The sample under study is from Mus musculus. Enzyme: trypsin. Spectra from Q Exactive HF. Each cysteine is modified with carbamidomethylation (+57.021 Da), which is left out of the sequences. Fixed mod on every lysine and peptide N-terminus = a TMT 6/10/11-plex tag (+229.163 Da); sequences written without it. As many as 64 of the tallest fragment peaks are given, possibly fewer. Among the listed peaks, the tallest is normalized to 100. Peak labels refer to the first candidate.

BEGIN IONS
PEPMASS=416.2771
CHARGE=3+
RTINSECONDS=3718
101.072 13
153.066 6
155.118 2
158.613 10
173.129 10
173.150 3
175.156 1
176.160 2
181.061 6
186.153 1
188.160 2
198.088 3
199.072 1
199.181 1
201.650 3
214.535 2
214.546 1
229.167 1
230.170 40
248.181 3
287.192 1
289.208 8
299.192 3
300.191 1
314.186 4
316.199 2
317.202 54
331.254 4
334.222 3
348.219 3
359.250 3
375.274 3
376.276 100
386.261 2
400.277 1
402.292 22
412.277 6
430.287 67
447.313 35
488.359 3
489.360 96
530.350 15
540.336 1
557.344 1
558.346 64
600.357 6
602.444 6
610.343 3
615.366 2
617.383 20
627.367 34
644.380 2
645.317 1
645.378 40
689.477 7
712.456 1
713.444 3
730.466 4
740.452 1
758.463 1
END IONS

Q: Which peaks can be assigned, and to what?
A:
- 376.28: y1 +K
- 489.36: y2 +L
- 602.44: y3 +L
- 689.48: y4 +S
- 317.20: b1 +S
- 430.29: b2 +L
- 558.35: b3 +Q
- 645.38: b4 +S
- 758.46: b5 +L
- 359.25: y1-17
- 412.28: b2-18
- 540.34: b3-18
- 627.37: b4-18
- 740.45: b5-18
- 289.21: a1
- 402.29: a2
- 530.35: a3
- 617.38: a4
- 730.47: a5
- 101.07: immonium Q
- 230.17: intact tag

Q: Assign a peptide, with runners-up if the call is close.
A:
#1 SLQSLLK: 99%

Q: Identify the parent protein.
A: Myosin-7 (Myh7, Q91Z83), residues 1645 to 1651.

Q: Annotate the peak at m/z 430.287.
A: The identity of the m/z 430.287 peak is b2: the first 2 residues (SL), charge 1+.